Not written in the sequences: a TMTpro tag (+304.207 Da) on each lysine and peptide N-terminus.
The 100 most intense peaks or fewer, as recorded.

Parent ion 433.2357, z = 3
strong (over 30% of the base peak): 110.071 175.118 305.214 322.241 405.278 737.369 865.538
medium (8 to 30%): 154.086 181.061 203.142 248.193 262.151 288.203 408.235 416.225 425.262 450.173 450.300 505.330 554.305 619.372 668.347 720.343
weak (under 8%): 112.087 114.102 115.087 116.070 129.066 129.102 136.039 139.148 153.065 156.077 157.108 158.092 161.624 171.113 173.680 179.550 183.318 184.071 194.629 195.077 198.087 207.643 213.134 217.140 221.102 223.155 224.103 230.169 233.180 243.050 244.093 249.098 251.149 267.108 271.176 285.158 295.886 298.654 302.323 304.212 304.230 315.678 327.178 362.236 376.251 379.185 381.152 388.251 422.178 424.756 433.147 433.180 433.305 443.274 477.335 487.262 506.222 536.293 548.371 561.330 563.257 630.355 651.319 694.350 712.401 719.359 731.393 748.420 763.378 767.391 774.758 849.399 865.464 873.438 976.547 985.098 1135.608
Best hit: QQS[Dehydrated]NEHLR
How sure: 0.90
Chemical formula: C48[13C]7H89N17[15N]2O17
Calculated monoisotopic mass: 1296.6859 Da
Mass error: -0.5 ppm
Explained intensity: 45%
Bond coverage: 6 of 7
Species: Mus musculus
Observed mass: 1296.685 Da
Order not fixed by the main ion series: Q1-Q2
Peak annotations: 175.118: y1+, 288.203: y2+, 425.262: y3+, 213.134: y3++, 554.305: y4+, 668.347: y5+, 737.369: y6+, 561.330: b2+, 630.355: b3+, 873.438: b5+, 157.108: y1-H2O+, 158.092: y1-NH3+, 271.176: y2-NH3+, 408.235: y3-NH3+, 536.293: y4-H2O+, 651.319: y5-NH3+, 719.359: y6-H2O+, 720.343: y6-NH3+, 405.278: a1+, 381.152: int. NEH, 450.173: int. S[Dehydrated]NEH, 110.071: imm H, 112.087: imm R-NH3, 305.214: intact tag

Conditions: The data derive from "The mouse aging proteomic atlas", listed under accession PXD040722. Species sampled: Mus musculus. Sample conditions: strain: C57BL/6J; genotype: wild type; mixed in run: ages 6, 15, 24 and 30 months. Digestion: trypsin. The spectra were recorded on Orbitrap Fusion Lumos.